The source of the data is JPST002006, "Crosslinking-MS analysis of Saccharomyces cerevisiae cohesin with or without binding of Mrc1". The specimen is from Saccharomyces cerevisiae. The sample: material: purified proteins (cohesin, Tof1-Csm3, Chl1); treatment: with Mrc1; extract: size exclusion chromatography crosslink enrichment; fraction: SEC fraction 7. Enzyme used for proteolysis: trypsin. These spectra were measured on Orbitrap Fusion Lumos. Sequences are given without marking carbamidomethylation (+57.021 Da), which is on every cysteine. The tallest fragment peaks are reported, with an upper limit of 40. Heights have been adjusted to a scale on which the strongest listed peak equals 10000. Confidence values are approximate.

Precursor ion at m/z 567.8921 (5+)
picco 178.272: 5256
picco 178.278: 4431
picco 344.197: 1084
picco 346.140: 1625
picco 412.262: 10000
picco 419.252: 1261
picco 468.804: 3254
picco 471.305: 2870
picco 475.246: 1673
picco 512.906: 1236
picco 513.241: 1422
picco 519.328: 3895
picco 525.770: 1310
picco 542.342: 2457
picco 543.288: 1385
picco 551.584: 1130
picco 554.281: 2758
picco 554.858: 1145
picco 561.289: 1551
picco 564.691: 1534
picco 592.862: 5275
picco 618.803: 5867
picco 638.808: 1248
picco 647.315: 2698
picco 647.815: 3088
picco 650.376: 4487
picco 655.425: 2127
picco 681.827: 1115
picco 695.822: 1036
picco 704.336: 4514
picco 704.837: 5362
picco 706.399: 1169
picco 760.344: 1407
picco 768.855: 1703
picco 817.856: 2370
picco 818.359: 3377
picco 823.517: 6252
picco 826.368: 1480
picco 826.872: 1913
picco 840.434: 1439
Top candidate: LRLEGHENTGEGNEDFTLPAIAPARK [almost certain, 99%]
Modified residues: none
Molecular formula: C122H195N37O41
Calculated monoisotopic mass: 2834.4311 Da
Explained intensity: 78%
Cleavages seen: 15 of 25
From protein: Cell division control protein 12 (CDC12, P32468)
Organism: Saccharomyces cerevisiae
Order not shown by the fragments: L1-H6, E7-N8, P19-A20, P23-K26
Interpreted peaks:
m/z 412.26: y8^2
m/z 823.52: y8
m/z 618.80: b11^2
m/z 704.84: b13^2 iso1
m/z 592.86: y11^2
m/z 704.34: b13^2
m/z 650.38: y12^2
m/z 519.33: y10^2
m/z 818.36: b15-17^2 iso1
m/z 468.80: y9^2
m/z 647.82: b12^2 iso1
m/z 471.31: y4
m/z 554.28: b10^2
m/z 647.32: b12^2
m/z 542.34: y5
m/z 817.86: b15-17^2
m/z 655.43: y6
m/z 826.87: b15^2 iso1
m/z 768.86: b14^2
m/z 475.25: b8^2
m/z 826.37: b15^2
m/z 513.24: b14^3 iso1
m/z 760.34: b14-17^2
m/z 525.77: b9^2
m/z 512.91: b14^3
m/z 706.40: b6
m/z 695.82: b13-17^2